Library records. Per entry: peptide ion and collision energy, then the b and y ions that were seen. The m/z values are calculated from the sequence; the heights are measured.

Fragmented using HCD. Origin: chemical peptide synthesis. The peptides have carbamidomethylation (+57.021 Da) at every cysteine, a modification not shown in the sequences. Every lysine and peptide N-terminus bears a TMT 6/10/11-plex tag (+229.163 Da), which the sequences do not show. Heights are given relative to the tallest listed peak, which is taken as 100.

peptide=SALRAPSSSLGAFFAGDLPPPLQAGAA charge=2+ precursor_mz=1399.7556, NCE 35
388.239	2	b2+
417.209	2	y5+
501.323	1	b3+
627.346	6	y7+
657.424	4	b4+
724.399	43	y8+
728.462	3	b5+
737.914	13	b13++
811.449	12	b14++
821.452	61	y9+
846.967	11	b15++
875.478	6	b16++
932.991	100	b17++
934.536	3	y10+
989.533	30	b18++
1038.060	19	b19++
1086.586	7	b20++
1191.655	1	b22++
1199.695	3	b10+
1256.716	2	b11+
1327.753	4	b12+
1474.822	4	b13+
1621.890	1	b14+
1692.927	2	b15+
1864.975	28	b17+
1978.060	5	b18+

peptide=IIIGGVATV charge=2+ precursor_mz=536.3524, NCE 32
118.086	6	y1+
219.134	49	y2+
290.171	4	y3+
343.254	11	b1+
456.338	17	b2+
569.422	17	b3+
626.444	9	b4+
683.465	100	b5+
782.534	91	b6+
853.571	60	b7+
954.619	4	b8+

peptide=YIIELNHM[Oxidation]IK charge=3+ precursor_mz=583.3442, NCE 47
376.276	72	y1+
387.231	2	y4++
393.234	95	b1+
489.360	56	y2+
506.318	100	b2+
556.819	1	b7++
619.402	49	b3+
636.395	4	y3+
748.444	73	b4+
861.528	15	b5+
975.571	12	b6+

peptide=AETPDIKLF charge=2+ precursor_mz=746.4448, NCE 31
301.207	28	b1+
430.250	57	b2+
481.300	2	y6++
531.298	53	b3+
607.363	100	b7++
636.428	22	y3+
663.905	93	b8++
743.377	83	b5+
749.512	77	y4+
856.461	14	b6+
864.539	3	y5+
961.592	47	y6+
1062.640	23	y7+
1191.682	16	y8+

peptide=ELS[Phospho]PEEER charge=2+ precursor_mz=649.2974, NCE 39
175.119	100	y1+
304.162	86	y2+
359.213	70	b1+
433.204	28	y3+
472.297	28	b2+
659.299	86	y5+
865.391	3	b5+

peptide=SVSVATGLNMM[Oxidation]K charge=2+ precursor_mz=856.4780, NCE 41
317.202	80	b1+
376.276	44	y1+
416.271	51	b2+
503.303	100	b3+
523.311	1	y2+
602.371	56	b4+
654.352	1	y3+
673.408	47	b5+
768.395	1	y4+
774.456	21	b6+
831.477	28	b7+
944.561	15	b8+
1058.604	17	b9+
1189.645	2	b10+

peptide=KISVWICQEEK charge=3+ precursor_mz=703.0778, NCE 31
294.218	4	b1++
350.760	6	b2++
376.276	31	y1+
381.713	2	y4++
394.276	21	b3++
443.810	43	b4++
461.729	16	y5++
505.318	29	y2+
518.271	3	y6++
536.850	100	b5++
587.428	4	b1+
593.392	71	b6++
611.310	4	y7++
634.361	36	y3+
673.407	35	b7++
700.512	3	b2+
737.436	22	b8++
762.419	26	y4+
787.544	5	b3+
801.958	20	b9++
866.479	10	b10++
886.613	14	b4+
922.450	73	y5+
1035.534	24	y6+
1072.692	18	b5+
1185.776	12	b6+
1221.614	15	y7+
1320.682	2	y8+
1345.807	3	b7+
1407.714	3	y9+

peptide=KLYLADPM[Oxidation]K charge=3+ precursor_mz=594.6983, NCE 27
294.218	1	b1++
310.686	11	y3++
350.760	3	b2++
368.199	2	y4++
376.276	3	y1+
432.291	8	b3++
488.833	11	b4++
523.311	1	y2+
524.352	9	b5++
581.865	100	b6++
620.364	33	y3+
630.392	1	b7++
735.391	3	y4+
806.428	3	y5+
919.512	2	y6+
1047.697	1	b5+
1162.724	3	b6+

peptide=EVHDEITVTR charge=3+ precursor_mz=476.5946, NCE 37
175.119	27	y1+
276.167	8	y2+
298.174	43	b3++
355.687	80	b4++
359.213	57	b1+
375.235	12	y3+
420.208	34	b5++
458.281	100	b2+
476.283	63	y4+
476.750	5	b6++
485.751	3	y8++
589.367	36	y5+
595.340	13	b3+
710.367	12	b4+
718.409	30	y6+
833.436	37	y7+
839.410	7	b5+
970.495	2	y8+

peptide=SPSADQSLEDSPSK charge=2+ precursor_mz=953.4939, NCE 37
317.202	77	b1+
376.276	31	y1+
414.255	1	b2+
463.308	7	y2+
501.287	12	b3+
560.361	65	y3+
572.324	11	b4+
647.393	100	y4+
687.351	54	b5+
762.419	19	y5+
795.396	3	y13++
815.410	12	b6+
891.462	14	y6+
902.442	12	b7+
1004.546	8	y7+
1015.526	6	b8+
1091.578	9	y8+
1144.568	6	b9+
1219.637	8	y9+
1259.595	23	b10+
1334.664	3	y10+
1346.627	5	b11+
1405.701	2	y11+
1492.733	1	y12+
1589.786	7	y13+

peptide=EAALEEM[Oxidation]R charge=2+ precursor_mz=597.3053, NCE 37
175.119	48	y1+
322.154	23	y2+
359.213	37	b1+
430.250	23	b2+
451.197	7	y3+
501.287	60	b3+
614.371	64	b4+
693.324	1	y5+
743.414	98	b5+
764.361	2	y6+
835.398	4	y7+
872.456	100	b6+
1019.492	3	b7+

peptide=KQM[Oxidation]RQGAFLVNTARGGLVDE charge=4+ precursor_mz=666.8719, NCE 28
148.060	43	y1+
263.087	100	y2+
362.156	5	y3+
474.608	10	b8+++
512.302	38	b9+++
545.325	48	b10+++
583.340	24	b11+++
617.022	10	b12+++
692.735	5	b14+++
711.408	14	b8++
730.749	5	b16+++
767.950	24	b9++
768.444	71	b17+++
801.467	86	b18+++
816.421	10	y8+
817.484	10	b10++
839.809	43	b19+++
917.469	10	y9+
1031.512	14	y10+